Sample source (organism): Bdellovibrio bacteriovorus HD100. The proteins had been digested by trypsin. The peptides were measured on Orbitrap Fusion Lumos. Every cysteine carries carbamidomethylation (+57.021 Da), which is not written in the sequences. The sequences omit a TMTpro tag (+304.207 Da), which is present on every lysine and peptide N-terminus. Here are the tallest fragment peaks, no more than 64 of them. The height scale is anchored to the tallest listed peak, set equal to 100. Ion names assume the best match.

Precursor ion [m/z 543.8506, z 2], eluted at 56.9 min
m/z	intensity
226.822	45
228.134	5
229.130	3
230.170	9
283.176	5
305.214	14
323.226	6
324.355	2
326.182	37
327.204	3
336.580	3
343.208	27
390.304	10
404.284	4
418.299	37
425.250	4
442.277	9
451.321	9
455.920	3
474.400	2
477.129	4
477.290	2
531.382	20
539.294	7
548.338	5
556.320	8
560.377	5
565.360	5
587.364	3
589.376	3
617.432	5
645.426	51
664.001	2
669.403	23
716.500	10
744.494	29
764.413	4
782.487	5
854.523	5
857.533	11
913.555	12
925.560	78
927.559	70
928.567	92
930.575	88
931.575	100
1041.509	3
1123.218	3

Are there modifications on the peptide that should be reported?
None.

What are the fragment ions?
645.426: b3, 326.182: y3-NH3, 418.299: b1, 744.494: b4, 343.208: y3, 669.403: y6, 531.382: b2, 305.214: cleaved tag, 390.304: a1, 716.500: a4, 442.277: y4, 556.320: y5, 539.294: y5-NH3, 617.432: a3, 425.250: y4-NH3, 327.204: int INV, 229.130: y2-NH3

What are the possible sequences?
IINVPAR, probability 0.95

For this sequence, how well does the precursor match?
Calculated m/z 543.8514 implies an error of -1.4 ppm.

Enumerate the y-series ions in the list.
y3, y4, y5 and y6.